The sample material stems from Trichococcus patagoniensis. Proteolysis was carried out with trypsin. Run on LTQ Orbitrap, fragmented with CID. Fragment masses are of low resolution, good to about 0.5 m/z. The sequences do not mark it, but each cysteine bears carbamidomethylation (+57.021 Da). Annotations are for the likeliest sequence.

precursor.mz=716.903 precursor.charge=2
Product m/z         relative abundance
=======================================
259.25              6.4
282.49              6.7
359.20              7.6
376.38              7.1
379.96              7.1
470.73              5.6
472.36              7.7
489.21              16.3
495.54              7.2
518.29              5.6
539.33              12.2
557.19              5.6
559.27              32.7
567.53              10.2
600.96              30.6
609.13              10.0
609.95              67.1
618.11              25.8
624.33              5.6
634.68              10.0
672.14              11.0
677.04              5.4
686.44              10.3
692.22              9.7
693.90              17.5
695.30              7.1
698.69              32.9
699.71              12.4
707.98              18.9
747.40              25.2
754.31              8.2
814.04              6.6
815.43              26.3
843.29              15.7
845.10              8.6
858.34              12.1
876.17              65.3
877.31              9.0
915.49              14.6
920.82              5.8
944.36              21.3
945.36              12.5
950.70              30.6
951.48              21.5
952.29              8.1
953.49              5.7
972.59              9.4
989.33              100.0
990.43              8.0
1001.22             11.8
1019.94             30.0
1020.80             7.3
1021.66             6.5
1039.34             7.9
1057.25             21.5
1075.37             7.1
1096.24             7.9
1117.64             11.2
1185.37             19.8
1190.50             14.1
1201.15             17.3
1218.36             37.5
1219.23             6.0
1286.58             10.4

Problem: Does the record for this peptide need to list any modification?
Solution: Nope.

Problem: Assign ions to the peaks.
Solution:
ion	m/z
y8	989.33
y10²⁺	609.95
y7	876.17
y10	1218.36
y9²⁺	559.27
b7	815.43
y5	618.11
y6	747.40
b9	1057.25
b8	944.36
b10	1185.37
p-H2O²⁺	707.98
y4	489.21
b8+i	945.36
b5-H2O	539.33
y9	1117.64
b11	1286.58
b6	686.44
y7+i	877.31
y8+i	990.43
b9-H2O	1039.34
y3-NH3	359.20
y10+i	1219.23
b5	557.19

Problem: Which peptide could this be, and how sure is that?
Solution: TITKLEEELQTK
Assignment confidence: firm